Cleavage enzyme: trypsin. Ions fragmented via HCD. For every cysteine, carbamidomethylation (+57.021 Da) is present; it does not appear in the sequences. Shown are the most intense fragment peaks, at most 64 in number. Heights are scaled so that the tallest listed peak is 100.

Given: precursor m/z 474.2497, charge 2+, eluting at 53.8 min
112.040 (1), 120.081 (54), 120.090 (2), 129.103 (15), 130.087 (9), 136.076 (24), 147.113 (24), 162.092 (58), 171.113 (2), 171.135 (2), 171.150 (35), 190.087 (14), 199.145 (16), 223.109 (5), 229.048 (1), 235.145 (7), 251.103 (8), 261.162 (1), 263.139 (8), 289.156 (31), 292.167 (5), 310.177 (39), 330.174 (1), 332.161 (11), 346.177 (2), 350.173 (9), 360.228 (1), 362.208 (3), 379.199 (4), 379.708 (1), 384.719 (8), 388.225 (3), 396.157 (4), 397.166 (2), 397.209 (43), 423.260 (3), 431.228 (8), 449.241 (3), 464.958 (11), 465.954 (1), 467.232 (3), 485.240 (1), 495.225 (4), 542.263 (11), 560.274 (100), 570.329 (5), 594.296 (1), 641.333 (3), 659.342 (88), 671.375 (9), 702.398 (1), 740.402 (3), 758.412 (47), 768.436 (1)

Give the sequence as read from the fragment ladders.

Precursor m/z = 474.2497, charge = 2+, neutral mass = 946.485 Da.

y series, read from the C-terminus, beginning at water plus a proton (19.018):
y1 147.113: +128.095 = K
y2 310.177: +163.064 = Y
y3 397.209: +87.032 = S
y4 560.274: +163.065 = Y
y5 659.342: +99.068 = V
y6 758.412: +99.070 = V
Last y ion to whole peptide (MH+): 189.08 = F with the terminal +42.01

b ladder, starting at 1.007 for a proton, read from the N-terminus:
b1 190.087: +189.080 = F with the terminal +42.01
b2 289.156: +99.069 = V
b3 388.225: +99.069 = V

The peptide comes out as (+42.01)-FVVYSYK, calculated mass 946.480 Da.

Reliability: 99%
Fragment assignments: 120.081 = Imm-F, 129.103 = y1-H2O, 130.087 = y1-NH3, 136.076 = Imm-Y, 147.113 = y1, 162.092 = a1, 171.150 = internal-VV-CO, 190.087 = b1, 199.145 = internal-VV, 223.109 = internal-YS-CO, 235.145 = internal-VY-CO, 251.103 = internal-YS, 261.162 = a2, 263.139 = internal-VY, 289.156 = b2, 292.167 = y2-H2O, 310.177 = y2, 330.174 = y5^2, 332.161 = internal-VYS-H2O, 350.173 = internal-VYS, 360.228 = a3, 362.208 = internal-VVY, 379.199 = y3-H2O, 379.708 = y6^2, 388.225 = b3, 397.209 = y3, 449.241 = internal-VVYS, 542.263 = y4-H2O, 560.274 = y4, 641.333 = y5-H2O, 659.342 = y5, 740.402 = y6-H2O, 758.412 = y6